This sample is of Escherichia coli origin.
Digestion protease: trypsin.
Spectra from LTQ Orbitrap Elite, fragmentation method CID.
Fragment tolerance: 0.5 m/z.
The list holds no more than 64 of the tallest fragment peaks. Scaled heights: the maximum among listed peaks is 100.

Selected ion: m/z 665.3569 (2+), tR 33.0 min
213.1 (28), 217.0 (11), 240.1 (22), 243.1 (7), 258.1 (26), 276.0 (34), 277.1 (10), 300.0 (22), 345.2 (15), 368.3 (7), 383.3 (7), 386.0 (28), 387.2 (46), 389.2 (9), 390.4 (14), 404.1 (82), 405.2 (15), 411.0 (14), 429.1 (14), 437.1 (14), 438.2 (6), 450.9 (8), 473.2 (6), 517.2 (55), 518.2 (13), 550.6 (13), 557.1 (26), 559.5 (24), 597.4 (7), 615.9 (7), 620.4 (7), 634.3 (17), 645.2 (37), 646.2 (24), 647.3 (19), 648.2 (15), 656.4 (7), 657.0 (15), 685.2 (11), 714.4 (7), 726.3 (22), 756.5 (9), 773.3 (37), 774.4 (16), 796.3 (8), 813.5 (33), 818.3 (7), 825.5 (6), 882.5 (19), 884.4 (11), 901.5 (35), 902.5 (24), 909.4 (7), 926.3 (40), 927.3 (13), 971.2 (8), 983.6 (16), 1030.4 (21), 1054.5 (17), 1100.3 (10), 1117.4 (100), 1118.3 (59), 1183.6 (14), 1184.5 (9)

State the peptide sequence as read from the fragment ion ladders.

Since the precursor at m/z 665.3569 has charge 2+, its neutral mass is 1328.699 Da.

y series read C-terminus first; origin at water plus a proton (19.018):
y2 276.0: +257.0 = a gap that fits A + W, or C(+57.02) + P, or E + K/Q, or R + T (order open)
y3 404.1: +128.1 = K/Q
y4 517.2: +113.1 = L/I
y5 645.2: +128.0 = K/Q
y6 773.3: +128.1 = K/Q
y7 901.5: +128.2 = K/Q
y8 1030.4: +128.9 = E
y9 1117.4: +87.0 = S
Mass difference, last y ion to MH+: 212.3 = a gap that fits D + P, or L/I + V (order open)

b ladder as read from the N-terminus, with a proton (1.007) as the base:
b2 213.1: +212.1 = a gap that fits D + P, or L/I + V (order open)
b3 300.0: +86.9 = S
b4 429.1: +129.1 = E
b5 557.1: +128.0 = K/Q
b6 685.2: +128.1 = K/Q
b7 813.5: +128.3 = K/Q
b8 926.3: +112.8 = L/I
b9 1054.5: +128.2 = K/Q
b10 1183.6: +129.1 = E
From the end of the b ladder to the whole peptide (MH+, less water): 128.1 = K/Q

From these steps alone: [212.1]SE(K/Q)(K/Q)(K/Q)L(K/Q)E(K/Q). L stands for leucine or isoleucine, which have the same mass.

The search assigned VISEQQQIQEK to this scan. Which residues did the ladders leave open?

212.1 = VI (calculated 212.152)
The peptide's calculated mass is 1328.694 Da.

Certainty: 99%
Peak labels: y9 1117.4 | y3 404.1 | y9 iso1 1118.3 | y4 517.2 | y6++ 387.2 | b8 926.3 | y6 773.3 | y5 645.2 | y7 901.5 | y2 276.0 | b7 813.5 | b2 213.1 | y3-H2O 386.0 | y2-H2O 258.1 | b5 557.1 | y7 iso1 902.5 | b3 300.0 | y8 1030.4 | b9 1054.5 | y6 iso1 774.4 | y3 iso1 405.2 | b4-H2O 411.0 | b4 429.1 | b10 1183.6 | b8 iso1 927.3 | y4 iso1 518.2 | b6 685.2 | b10 iso1 1184.5 | b7-NH3 796.3 | b8-NH3 909.4 | y10++ 615.9 | precursor-H2O++ 656.4